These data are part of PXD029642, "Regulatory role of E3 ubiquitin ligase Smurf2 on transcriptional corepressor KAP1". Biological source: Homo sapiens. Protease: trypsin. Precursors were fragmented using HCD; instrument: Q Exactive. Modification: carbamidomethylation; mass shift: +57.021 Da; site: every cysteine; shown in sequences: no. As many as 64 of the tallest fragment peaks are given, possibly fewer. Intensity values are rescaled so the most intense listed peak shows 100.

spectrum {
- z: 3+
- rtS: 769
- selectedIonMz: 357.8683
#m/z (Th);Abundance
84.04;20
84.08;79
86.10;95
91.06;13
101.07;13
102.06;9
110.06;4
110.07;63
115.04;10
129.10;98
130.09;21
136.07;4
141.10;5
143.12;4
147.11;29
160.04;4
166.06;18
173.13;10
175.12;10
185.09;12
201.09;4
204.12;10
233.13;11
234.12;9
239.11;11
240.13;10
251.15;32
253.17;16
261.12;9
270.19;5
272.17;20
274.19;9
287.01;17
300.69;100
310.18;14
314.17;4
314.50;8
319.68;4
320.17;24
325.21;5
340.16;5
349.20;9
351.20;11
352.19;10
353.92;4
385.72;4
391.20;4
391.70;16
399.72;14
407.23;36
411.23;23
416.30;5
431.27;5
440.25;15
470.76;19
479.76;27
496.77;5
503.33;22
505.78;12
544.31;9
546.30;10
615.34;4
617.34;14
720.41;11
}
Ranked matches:
#1 IHTGQKPYK (confidence 50%)
#2 LHTGQKPYK (confidence 50%)
Leucine and isoleucine cannot be told apart here.
Neutral mass: 1070.583 Da
Assigned peaks (top candidate): 84.04 is immonium Q-17 | 84.08 is immonium K-17 | 86.10 is immonium L/I | 101.07 is immonium Q | 110.07 is immonium H | 129.10 is y1-18 | 130.09 is y1-17 | 136.07 is immonium Y | 147.11 is y1 | 204.12 is y3^2 | 251.15 is b2 | 310.18 is y2 | 320.17 is y8^3 | 352.19 is b3 | 391.20 is b4-18 | 407.23 is y3 | 411.23 is y7^2 | 470.76 is y8-18^2 | 479.76 is y8^2 | 720.41 is y6